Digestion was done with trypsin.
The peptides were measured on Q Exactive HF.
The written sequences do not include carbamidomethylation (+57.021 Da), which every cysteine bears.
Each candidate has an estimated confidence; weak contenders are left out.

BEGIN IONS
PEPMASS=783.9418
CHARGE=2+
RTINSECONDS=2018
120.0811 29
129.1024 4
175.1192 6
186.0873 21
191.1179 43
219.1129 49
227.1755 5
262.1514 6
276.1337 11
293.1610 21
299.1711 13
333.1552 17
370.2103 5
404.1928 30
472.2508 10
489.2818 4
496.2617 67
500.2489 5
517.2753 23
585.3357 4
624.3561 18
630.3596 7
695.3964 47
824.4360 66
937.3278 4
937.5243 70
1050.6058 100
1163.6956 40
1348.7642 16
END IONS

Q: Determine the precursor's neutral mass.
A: The calculation (m/z − 1.00728) × 2 returns 1565.869 Da.

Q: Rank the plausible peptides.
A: AFGQILIEAKPHSR (99%)

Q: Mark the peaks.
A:
120.0811,imm(F)
175.1192,y1
186.0873,internal-GQ
191.1179,a2
219.1129,b2
227.1755,internal-IL
262.1514,y2
276.1337,b3
299.1711,internal-GQI
333.1552,internal-FGQ
404.1928,b4
489.2818,a5
496.2617,y4
500.2489,b5-NH3
517.2753,b5
624.3561,y5
630.3596,b6
695.3964,y6
824.4360,y7
937.5243,y8
1050.6058,y9
1163.6956,y10
1348.7642,y12

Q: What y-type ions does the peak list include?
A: y1, y2, y4, y5, y6, y7, y8, y9, y10 and y12.